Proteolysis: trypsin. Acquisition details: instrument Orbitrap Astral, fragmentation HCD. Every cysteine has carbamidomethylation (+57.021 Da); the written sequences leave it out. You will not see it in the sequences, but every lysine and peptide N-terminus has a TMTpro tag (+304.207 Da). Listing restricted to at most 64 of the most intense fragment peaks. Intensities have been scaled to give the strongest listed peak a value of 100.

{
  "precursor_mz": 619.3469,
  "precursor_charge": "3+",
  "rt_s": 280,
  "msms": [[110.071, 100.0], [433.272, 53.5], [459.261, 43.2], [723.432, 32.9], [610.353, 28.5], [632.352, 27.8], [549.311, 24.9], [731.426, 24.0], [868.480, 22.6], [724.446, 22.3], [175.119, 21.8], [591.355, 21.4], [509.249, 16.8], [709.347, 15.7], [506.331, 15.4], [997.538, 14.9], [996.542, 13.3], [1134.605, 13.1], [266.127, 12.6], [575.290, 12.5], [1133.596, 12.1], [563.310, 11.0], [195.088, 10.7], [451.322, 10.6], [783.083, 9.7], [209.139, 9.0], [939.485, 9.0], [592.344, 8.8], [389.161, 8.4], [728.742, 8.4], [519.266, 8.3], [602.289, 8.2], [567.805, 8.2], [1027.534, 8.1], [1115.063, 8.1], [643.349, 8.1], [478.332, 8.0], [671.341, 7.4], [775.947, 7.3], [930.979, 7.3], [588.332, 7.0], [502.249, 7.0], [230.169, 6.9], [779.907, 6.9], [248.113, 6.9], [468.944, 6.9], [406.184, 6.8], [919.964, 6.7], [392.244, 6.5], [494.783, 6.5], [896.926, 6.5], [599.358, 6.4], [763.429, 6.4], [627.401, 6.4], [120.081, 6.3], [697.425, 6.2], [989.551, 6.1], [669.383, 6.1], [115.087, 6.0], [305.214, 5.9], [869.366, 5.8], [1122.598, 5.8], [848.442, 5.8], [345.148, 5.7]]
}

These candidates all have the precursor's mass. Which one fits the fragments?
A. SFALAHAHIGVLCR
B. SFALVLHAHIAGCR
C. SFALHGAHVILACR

C, sequence SFALHGAHVILACR. b and y ions matched in the spectrum: 5 for A, 6 for B and 15 for C.

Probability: 99%
Annotated peaks: 110.071 is Imm-H, 459.261 is b6(2+), 723.432 is b4, 610.353 is b3, 632.352 is y5, 731.426 is y6, 868.480 is y7, 175.119 is y1, 997.538 is y9 iso1, 996.542 is y9, 1134.605 is y10 iso1, 1133.596 is y10, 563.310 is b8(2+), 195.088 is int(HG), 592.344 is b3-18, 389.161 is y3-17, 519.266 is y4, 502.249 is y4-17, 406.184 is y3, 392.244 is b1, 494.783 is b7(2+), 120.081 is Imm-F, 669.383 is b10(2+), 305.214 is intact tag